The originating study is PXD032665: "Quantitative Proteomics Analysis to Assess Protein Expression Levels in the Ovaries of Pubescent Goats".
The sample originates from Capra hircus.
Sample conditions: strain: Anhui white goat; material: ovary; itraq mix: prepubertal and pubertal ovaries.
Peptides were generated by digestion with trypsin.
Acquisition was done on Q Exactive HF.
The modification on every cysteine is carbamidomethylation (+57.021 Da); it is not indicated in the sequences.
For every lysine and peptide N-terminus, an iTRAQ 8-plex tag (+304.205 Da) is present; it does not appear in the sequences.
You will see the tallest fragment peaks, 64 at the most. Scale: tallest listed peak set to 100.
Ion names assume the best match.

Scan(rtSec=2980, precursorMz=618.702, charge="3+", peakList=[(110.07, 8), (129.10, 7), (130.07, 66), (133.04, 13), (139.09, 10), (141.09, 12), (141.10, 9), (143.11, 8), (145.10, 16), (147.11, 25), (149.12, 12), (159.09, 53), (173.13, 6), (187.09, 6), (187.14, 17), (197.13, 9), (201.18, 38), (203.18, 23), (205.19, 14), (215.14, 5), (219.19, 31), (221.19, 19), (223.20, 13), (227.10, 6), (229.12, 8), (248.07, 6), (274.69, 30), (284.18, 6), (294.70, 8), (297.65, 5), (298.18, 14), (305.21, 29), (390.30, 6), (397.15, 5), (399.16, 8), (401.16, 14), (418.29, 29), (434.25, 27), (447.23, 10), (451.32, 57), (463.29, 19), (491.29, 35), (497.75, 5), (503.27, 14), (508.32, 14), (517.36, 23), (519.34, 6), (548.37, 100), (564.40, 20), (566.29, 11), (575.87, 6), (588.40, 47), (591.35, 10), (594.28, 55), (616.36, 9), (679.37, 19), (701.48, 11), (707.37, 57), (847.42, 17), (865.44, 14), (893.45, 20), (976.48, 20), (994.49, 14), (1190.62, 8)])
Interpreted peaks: 451.32: y1; 564.40: y2; 418.29: b1; 517.36: b2; 588.40: b3; 701.48: b4; 390.30: a1; 133.04: imm C(cam); 305.21: intact tag
Proposed peptide: IVAISCAGDVLK
Reliability: confident, 99%
Mods: only the fixed ones | Calculated mass: 1853.0906 Da | Intensity explained: 19% | Bonds covered: 6 of 11 | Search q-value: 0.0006 | Precursor neutral mass: 1853.084 Da | Residues the ladder does not order: S5-V10